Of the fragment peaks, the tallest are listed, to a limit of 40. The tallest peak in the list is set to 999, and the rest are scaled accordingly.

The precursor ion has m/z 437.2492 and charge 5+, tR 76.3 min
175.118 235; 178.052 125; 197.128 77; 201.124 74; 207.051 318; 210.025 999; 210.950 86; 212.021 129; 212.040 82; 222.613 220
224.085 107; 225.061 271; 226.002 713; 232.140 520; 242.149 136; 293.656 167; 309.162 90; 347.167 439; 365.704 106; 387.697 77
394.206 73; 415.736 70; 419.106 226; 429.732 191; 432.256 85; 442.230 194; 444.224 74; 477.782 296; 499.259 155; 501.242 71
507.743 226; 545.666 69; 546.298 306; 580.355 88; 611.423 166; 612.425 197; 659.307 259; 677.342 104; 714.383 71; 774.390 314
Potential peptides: {"KLAVEKGIDLTQVKGTGPDGR": "90%"}
PTMs: none | Formula: C94H164N28O31 | Cleavages seen: 8 of 20 | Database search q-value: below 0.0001
Peak assignments: 232.140 y2 | 347.167 y3 | 477.782 b9^2 | 659.307 y7 | 175.118 y1 | 222.613 y4^2 | 499.259 y10-17^2 | 444.224 y4 | 394.206 y8^2 | 501.242 y5

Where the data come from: Species listed for the study: Homo sapiens and Mus musculus. Cleavage enzyme: trypsin. Instrument of acquisition: Q Exactive.